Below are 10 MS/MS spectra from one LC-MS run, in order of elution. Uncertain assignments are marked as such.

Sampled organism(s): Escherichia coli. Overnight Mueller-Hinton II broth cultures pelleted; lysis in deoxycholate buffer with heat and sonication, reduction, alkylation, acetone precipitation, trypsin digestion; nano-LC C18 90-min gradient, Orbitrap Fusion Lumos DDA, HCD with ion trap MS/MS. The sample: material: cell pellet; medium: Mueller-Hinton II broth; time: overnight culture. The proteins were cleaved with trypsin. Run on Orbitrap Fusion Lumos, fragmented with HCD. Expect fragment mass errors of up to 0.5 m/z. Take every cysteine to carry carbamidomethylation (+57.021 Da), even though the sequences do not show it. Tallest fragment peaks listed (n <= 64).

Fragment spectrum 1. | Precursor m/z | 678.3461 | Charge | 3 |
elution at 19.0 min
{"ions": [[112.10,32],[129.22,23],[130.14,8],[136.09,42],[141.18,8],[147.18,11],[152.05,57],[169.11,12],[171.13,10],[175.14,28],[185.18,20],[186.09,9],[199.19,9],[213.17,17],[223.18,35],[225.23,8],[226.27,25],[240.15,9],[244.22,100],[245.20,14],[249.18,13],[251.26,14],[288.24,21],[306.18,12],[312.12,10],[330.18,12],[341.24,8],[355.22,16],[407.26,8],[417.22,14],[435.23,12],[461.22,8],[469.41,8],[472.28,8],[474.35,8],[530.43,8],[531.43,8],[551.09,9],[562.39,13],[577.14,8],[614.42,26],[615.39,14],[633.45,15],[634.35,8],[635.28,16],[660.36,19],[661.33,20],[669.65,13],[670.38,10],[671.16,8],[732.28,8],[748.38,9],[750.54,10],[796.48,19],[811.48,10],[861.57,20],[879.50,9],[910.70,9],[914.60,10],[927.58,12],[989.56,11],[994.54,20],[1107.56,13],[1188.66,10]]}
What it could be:
#1 LGRDGATPHPRITHFDDK (confidence 75%)
#2 none of these (confidence 25%)
Ions assigned: 147.18 = y1; 661.33 = y5; 633.45 = y10++; 732.28 = y12++; 796.48 = y14++; 531.43 = y14+++; 171.13 = b2; 244.22 = y2-H2O

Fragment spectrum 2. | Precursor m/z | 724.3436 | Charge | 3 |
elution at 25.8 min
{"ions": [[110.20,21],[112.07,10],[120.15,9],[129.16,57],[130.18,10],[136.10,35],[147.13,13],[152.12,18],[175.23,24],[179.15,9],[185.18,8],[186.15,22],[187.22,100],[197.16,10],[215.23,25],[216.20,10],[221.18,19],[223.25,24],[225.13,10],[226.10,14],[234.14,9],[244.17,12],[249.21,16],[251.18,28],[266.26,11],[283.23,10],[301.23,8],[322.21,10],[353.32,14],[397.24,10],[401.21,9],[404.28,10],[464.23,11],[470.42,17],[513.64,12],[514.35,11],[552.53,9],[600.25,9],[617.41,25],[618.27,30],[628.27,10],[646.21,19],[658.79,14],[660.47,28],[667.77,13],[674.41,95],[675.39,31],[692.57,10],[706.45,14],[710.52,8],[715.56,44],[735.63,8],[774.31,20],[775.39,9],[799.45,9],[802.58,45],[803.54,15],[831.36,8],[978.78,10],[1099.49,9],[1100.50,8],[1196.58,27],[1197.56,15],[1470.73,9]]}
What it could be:
#1 TIVSDGKPQTDN[Deamidated]DTGMISYK (confidence 55%)
#2 TIVSDGKPQ[Deamidated]TDNDTGMISYK (confidence 25%)
#3 none of these (confidence 20%)
Ions assigned for the leading candidate: 147.13 = y1; 397.24 = y3; 799.45 = y7; 1470.73 = y13; 735.63 = y13++; 978.78 = y18++; 215.23 = b2; 401.21 = b4; 514.35 = b10++; 831.36 = b16++; 129.16 = y1-H2O; 197.16 = b2-H2O; 187.22 = a2; 136.10 = Y immonium

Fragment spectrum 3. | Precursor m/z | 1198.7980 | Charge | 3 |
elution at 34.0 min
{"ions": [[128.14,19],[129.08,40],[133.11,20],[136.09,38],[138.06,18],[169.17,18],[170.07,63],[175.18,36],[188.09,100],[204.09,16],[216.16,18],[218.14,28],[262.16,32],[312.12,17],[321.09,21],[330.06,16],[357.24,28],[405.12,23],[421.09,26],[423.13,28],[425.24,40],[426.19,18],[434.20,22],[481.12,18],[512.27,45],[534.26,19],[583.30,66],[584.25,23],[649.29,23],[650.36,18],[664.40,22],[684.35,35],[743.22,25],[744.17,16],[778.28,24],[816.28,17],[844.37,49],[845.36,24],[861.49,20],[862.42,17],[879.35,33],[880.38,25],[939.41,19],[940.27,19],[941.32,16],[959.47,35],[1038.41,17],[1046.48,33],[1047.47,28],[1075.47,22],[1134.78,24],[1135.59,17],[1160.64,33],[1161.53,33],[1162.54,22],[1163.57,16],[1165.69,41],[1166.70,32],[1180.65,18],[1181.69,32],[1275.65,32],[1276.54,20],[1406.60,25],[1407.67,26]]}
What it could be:
#1 SKCSADETPVCCCM[Oxidation]DVGTIMDNSDCTASYSR at M+1 (confidence 75%)
#2 SKCSADETPVCCCMDVGTIM[Oxidation]DNSDCTASYSR at M+1 (confidence 15%)
#3 SKCSADETPVCCCM[Oxidation]DVGTIMDN[Deamidated]SDCTASYSR (confidence 5%)
Ions assigned for the leading candidate: 175.18 = y1; 262.16 = y2; 425.24 = y3; 512.27 = y4; 583.30 = y5; 684.35 = y6; 844.37 = y7; 959.47 = y8; 1046.48 = y9; 1160.64 = y10; 1275.65 = y11; 1406.60 = y12; 216.16 = b2; 534.26 = b5; 649.29 = b6; 879.35 = b8; 1075.47 = b10; 188.09 = a2; 778.28 = b7 or b13++; 136.09 = Y immonium; 584.25 = y5 13C; 845.36 = y7 13C; 1047.47 = y9 13C; 1276.54 = y11 13C; 1407.67 = y12 13C

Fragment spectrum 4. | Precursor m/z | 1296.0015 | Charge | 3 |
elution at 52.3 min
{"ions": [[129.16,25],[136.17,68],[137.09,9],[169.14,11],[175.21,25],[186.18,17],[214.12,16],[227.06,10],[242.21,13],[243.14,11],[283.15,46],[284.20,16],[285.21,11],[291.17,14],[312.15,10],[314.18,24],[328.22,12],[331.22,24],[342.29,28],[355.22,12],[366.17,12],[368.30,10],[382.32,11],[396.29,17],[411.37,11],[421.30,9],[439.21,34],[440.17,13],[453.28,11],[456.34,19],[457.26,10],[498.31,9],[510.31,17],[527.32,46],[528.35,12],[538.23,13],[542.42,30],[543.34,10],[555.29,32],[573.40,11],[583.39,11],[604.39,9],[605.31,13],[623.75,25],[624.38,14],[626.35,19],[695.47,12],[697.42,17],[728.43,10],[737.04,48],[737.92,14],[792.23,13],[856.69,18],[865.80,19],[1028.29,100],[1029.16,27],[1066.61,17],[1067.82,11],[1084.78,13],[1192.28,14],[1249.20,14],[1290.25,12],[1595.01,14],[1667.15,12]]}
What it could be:
#1 KGGVNVAAGTGISNYINTIPVEEQPEYPGNLELERR at M+1 (confidence 75%)
#2 KGGVNVAAGTGISNYINTIPVEEQ[Deamidated]PEYPGNLELERR (confidence 5%)
#3 none of these (confidence 20%)
Ions assigned for the leading candidate: 175.21 = y1; 331.22 = y2; 573.40 = y4; 542.42 = y9++; 737.04 = y12++; 1028.29 = y17++; 1084.78 = y18++; 1192.28 = y20++; 1595.01 = y28++; 186.18 = b2; 342.29 = b4; 456.34 = b5; 555.29 = b6; 626.35 = b7; 697.42 = b8; 695.47 = b15++; 1066.61 = y9-NH3; 169.14 = b2-NH3; 439.21 = b5-NH3; 527.32 = a6; 136.17 = Y immonium; 440.17 = b5-NH3 13C

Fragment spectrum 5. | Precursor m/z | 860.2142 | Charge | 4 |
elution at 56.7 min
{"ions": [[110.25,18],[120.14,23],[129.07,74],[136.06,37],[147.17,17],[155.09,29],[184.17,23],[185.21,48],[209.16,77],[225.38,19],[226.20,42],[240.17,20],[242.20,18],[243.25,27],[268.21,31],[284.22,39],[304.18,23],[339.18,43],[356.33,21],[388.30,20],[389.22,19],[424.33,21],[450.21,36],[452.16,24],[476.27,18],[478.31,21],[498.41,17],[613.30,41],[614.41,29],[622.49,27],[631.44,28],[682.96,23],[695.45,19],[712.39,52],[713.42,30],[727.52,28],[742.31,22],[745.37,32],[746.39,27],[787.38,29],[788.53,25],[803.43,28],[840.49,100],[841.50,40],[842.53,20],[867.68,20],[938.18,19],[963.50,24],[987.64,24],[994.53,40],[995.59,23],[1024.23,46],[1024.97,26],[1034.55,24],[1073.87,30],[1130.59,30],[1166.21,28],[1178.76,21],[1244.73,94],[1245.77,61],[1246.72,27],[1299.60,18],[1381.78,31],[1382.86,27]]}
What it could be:
#1 HALQYVQPGLALVGDAAHTIHPLAGQGVNLGYR at M+1 (confidence 90%)
Cleavages seen: 15 of 32
Ions assigned: 622.49 = y5; 963.50 = y9; 1034.55 = y10; 1244.73 = y12; 1381.78 = y13; 938.18 = y18++; 1024.23 = y20++; 1073.87 = y21++; 1299.60 = y26++; 209.16 = b2; 450.21 = b4; 613.30 = b5; 712.39 = b6; 840.49 = b7; 994.53 = b9; 1178.76 = b11; 304.18 = b3-H2O; 1130.59 = y11-NH3 or y22++; 136.06 = Y immonium; 713.42 = b6 13C; 841.50 = b7 13C; 1245.77 = y12 13C; 1382.86 = y13 13C

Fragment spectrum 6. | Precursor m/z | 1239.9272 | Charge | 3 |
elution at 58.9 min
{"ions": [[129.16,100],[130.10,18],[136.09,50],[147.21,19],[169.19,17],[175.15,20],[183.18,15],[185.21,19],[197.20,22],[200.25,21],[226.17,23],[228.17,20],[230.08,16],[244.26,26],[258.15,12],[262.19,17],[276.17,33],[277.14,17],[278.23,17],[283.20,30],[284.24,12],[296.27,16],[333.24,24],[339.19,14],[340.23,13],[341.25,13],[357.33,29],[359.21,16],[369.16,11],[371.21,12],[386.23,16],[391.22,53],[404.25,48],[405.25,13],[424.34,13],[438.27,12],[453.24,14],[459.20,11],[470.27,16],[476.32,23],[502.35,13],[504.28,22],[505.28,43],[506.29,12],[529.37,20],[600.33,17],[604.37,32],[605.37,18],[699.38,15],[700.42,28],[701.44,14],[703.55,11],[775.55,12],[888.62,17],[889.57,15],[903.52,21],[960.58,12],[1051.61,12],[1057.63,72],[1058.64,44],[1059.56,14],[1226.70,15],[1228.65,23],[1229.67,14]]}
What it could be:
#1 CDKPVVMVGAMRPSTSM[Oxidation]SADGPFNLYNAVVTAADK at M+2 (confidence 40%)
#2 CDKPVVMVGAM[Oxidation]RPSTSMSADGPFNLYNAVVTAADK at M+2 (confidence 25%)
#3 CDKPVVM[Oxidation]VGAMRPSTSMSADGPFNLYNAVVTAADK at M+2 (confidence 25%)
Ions assigned for the leading candidate: 147.21 = y1; 262.19 = y2; 333.24 = y3; 505.28 = y5; 604.37 = y6; 703.55 = y7; 888.62 = y9; 1051.61 = y10; 276.17 = b2; 600.33 = b5; 699.38 = b6; 1057.63 = b10; 529.37 = b10++; 129.16 = y1-H2O; 258.15 = b2-H2O; 386.23 = b3-H2O or y4-H2O; 404.25 = y4 or b3; 136.09 = Y immonium; 506.29 = y5 13C; 1058.64 = b10 13C

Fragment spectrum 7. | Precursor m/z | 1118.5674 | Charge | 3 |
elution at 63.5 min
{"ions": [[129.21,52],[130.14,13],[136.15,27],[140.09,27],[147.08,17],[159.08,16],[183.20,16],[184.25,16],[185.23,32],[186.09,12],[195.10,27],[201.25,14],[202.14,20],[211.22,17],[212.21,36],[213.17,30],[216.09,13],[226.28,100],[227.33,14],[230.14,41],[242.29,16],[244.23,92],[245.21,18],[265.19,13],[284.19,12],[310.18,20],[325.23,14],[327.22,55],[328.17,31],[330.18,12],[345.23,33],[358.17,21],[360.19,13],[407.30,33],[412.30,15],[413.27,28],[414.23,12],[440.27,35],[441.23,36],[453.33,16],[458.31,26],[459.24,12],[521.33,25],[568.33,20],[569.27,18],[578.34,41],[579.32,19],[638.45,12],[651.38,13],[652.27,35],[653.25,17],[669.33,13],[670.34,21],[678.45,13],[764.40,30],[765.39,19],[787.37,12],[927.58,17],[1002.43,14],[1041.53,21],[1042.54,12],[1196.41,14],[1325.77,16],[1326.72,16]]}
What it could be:
#1 QTDLQTYLTANTPKPLLEGQVNYWGNYPK at M+1 (confidence 40%)
#2 QTDLQTYLTANTPKPLLEGQVN[Deamidated]YWGNYPK (confidence 25%)
#3 QTDLQTYLTANTPKPLLEGQ[Deamidated]VNYWGNYPK (confidence 10%)
#4 QTDLQTYLTAN[Deamidated]TPKPLLEGQVNYWGNYPK (confidence 5%)
#5 none of these (confidence 20%)
Ions assigned for the leading candidate: 147.08 = y1; 244.23 = y2; 407.30 = y3; 521.33 = y4; 578.34 = y5; 764.40 = y6; 927.58 = y7; 1041.53 = y8; 1325.77 = y11; 1002.43 = y17++; 230.14 = b2; 345.23 = b3; 458.31 = b4; 129.21 = y1-H2O; 226.28 = y2-H2O; 212.21 = b2-H2O; 327.22 = b3-H2O; 440.27 = b4-H2O; 441.23 = b4-NH3; 568.33 = b5-H2O; 669.33 = b6-H2O; 670.34 = b6-NH3; 202.14 = a2; 136.15 = Y immonium; 159.08 = W immonium; 579.32 = y5 13C; 765.39 = y6 13C; 1042.54 = y8 13C; 1326.72 = y11 13C

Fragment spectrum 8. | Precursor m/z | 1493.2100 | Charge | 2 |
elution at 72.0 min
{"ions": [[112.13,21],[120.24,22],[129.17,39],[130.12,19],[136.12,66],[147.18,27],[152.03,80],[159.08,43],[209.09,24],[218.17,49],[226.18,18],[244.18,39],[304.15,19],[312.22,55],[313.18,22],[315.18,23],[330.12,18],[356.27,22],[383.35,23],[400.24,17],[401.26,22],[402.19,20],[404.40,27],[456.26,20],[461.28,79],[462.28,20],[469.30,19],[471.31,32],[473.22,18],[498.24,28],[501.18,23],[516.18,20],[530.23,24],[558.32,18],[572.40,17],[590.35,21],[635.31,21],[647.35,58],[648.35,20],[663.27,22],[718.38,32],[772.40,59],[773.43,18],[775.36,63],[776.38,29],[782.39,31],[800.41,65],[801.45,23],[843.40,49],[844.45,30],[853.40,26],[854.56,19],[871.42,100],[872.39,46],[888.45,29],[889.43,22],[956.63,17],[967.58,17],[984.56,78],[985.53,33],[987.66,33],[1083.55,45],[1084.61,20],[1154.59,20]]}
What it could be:
#1 TGLEDFHALVACGGFSYGDVLGAGEGWAK at M+1 (confidence 99%)
Cleavages seen: 18 of 28
Ions assigned: 147.18 = y1; 218.17 = y2; 404.40 = y3; 461.28 = y4; 590.35 = y5; 647.35 = y6; 718.38 = y7; 775.36 = y8; 888.45 = y9; 987.66 = y10; 401.26 = b4; 516.18 = b5; 663.27 = b6; 800.41 = b7; 871.42 = b8; 984.56 = b9; 1083.55 = b10; 1154.59 = b11; 129.17 = y1-H2O; 572.40 = y5-H2O; 498.24 = b5-H2O; 782.39 = b7-H2O; 853.40 = b8-H2O; 244.18 = a3; 635.31 = a6; 772.40 = a7; 843.40 = a8; 120.24 = F immonium; 136.12 = Y immonium; 462.28 = y4 13C; 648.35 = y6 13C; 776.38 = y8 13C; 801.45 = b7 13C; 872.39 = b8 13C; 985.53 = b9 13C

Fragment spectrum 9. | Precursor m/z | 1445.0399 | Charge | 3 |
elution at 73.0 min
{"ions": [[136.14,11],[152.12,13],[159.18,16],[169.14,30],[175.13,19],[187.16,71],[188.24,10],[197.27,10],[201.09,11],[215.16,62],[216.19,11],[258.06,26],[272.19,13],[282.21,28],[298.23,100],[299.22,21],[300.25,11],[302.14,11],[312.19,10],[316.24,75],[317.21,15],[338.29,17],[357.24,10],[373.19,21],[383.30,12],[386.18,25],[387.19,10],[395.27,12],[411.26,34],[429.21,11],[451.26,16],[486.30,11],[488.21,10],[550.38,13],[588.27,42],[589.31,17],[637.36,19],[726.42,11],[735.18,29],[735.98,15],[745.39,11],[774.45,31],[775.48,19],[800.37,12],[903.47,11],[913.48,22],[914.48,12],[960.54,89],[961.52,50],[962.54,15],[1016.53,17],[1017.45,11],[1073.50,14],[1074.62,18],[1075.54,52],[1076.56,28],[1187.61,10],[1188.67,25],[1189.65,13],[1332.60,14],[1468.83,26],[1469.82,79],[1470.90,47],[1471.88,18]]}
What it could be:
#1 TLTIPCKSDPDLCMQLDAWDAETSIPALLN[Deamidated]GEHSVLYR at M+2 (confidence 75%)
#2 TLTIPCKSDPDLCMQLDAWDAETSIPALLNGEHSVLYR at M+3 (confidence 15%)
Ions assigned for the leading candidate: 175.13 = y1; 338.29 = y2; 451.26 = y3; 550.38 = y4; 637.36 = y5; 774.45 = y6; 903.47 = y7; 960.54 = y8; 1075.54 = y9; 1188.67 = y10; 1469.82 = y13; 215.16 = b2; 316.24 = b3; 429.21 = b4; 1016.53 = b9; 298.23 = b3-H2O; 411.26 = b4-H2O; 187.16 = a2; 136.14 = Y immonium; 159.18 = W immonium; 775.48 = y6 13C; 961.52 = y8 13C; 1017.45 = b9 13C; 1076.56 = y9 13C; 1189.65 = y10 13C; 1470.90 = y13 13C

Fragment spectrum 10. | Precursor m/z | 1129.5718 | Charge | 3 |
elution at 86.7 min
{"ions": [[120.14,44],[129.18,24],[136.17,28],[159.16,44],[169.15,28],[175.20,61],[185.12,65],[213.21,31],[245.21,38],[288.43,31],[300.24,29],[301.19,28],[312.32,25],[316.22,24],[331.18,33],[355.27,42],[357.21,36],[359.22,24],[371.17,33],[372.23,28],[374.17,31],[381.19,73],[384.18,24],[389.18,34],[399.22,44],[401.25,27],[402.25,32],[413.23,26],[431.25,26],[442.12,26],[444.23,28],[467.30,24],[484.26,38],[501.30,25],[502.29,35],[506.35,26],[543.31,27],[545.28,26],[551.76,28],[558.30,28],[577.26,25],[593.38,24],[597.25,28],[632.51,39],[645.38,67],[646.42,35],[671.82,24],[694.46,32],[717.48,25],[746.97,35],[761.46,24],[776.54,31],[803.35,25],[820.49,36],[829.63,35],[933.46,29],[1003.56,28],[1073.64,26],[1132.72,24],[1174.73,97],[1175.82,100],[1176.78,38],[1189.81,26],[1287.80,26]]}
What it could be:
#1 VLAQMNYGGCVAACGLAGGFTLPTTVMPFILR at M+1 (confidence 90%)
Cleavages seen: 10 of 31
Ions assigned: 175.20 = y1; 288.43 = y2; 401.25 = y3; 645.38 = y5; 776.54 = y6; 1174.73 = y10; 1287.80 = y11; 213.21 = b2; 543.31 = b5; 820.49 = b7; 803.35 = b7-NH3; 185.12 = a2; 384.18 = y3-NH3 or a4; 120.14 = F immonium; 136.17 = Y immonium; 646.42 = y5 13C